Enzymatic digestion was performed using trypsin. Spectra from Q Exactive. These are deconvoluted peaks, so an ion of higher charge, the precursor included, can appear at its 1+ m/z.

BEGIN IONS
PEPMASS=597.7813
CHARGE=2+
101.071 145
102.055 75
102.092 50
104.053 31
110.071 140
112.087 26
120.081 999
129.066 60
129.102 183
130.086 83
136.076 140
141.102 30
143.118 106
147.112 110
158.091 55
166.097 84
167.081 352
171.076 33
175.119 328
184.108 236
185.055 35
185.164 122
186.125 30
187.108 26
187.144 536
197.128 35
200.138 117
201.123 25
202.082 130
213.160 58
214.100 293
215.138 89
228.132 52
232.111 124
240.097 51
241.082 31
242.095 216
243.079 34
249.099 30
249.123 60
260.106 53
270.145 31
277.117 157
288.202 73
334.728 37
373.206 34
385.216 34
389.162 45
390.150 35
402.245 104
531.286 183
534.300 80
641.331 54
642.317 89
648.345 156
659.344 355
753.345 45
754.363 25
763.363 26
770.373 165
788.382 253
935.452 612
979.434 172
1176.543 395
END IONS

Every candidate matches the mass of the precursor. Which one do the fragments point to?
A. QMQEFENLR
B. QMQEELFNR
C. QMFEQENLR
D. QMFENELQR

The peptide is QMFEQENLR (C).

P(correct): 99%
Fragment annotation:
  175.119 y1 +R
  288.202 y2 +L
  402.245 y3 +N
  531.286 y4 +E
  659.344 y5 +Q
  788.382 y6 +E
  935.452 y7 +F
  260.106 b2 +QM
  158.091 y1-NH3
  385.216 y3-NH3
  641.331 y5-H2O
  642.317 y5-NH3
  770.373 y6-H2O
  242.095 b2-H2O
  243.079 b2-NH3
  389.162 b3-H2O
  390.150 b3-NH3
  101.071 a1
  232.111 a2
  200.138 internal-NL-CO
  228.132 internal-NL
  249.123 internal-FE-CO
  277.117 internal-FE
  102.055 Imm-E
  104.053 Imm-M
  112.087 Imm-R-NH3
  120.081 Imm-F